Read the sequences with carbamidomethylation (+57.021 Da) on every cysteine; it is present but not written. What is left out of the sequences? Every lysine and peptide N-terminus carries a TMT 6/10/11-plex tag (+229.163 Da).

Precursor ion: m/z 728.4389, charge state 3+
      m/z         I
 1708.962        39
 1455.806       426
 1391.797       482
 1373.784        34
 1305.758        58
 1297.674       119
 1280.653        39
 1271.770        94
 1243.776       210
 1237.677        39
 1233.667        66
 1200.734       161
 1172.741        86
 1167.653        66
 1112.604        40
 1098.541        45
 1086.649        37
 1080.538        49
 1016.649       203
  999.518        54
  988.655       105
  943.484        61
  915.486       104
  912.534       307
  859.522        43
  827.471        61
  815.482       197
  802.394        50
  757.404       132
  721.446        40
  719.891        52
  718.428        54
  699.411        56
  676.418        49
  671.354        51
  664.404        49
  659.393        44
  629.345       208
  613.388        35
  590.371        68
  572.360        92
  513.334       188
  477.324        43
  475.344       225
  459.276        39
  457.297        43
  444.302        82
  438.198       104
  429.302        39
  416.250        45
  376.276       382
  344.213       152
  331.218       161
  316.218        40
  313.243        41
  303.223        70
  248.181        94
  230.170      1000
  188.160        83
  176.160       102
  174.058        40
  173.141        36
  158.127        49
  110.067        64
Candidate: TLQSKPSAPPQDVK
How sure: 99%
Other possibilities: nothing close
Theoretical neutral mass: 2182.2930 Da
Precursor mass error: +0.9 ppm
Share of listed intensity explained: 52%
Bonds covered: 12 of 13
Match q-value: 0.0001
From protein: Receptor-type tyrosine-protein phosphatase S (PTPRS, Q13332)
Protein's organism: Homo sapiens
Precursor neutral mass: 2182.295 Da
Order not fixed by the main ion series: P6-S7
What each peak is: y1 = 376.28 | y2 = 475.34 | y3 = 590.37 | y4 = 718.43 | y5 = 815.48 | y6 = 912.53 | y9 = 1167.65 | b1 = 331.22 | b2 = 444.30 | b3 = 572.36 | b4 = 659.39 | b5 = 1016.65 | b7 = 1200.73 | b8 = 1271.77 | b12 = 1708.96 | a1 = 303.22 | a5 = 988.66 | a7 = 1172.74 | a8 = 1243.78 | int. PPQD = 438.20 | int. KPSA = 613.39 | whole tag = 230.17

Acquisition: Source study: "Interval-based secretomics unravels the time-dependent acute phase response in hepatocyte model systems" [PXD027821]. The sample is from Homo sapiens. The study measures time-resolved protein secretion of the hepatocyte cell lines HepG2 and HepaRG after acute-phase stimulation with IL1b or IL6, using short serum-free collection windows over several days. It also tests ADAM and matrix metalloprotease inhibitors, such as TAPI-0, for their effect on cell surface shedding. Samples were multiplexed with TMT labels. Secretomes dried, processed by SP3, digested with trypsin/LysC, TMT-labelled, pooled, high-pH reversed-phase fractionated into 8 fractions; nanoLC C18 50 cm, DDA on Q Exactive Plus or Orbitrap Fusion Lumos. Sample details: material: secretome (cell culture supernatant). The protease here was trypsin.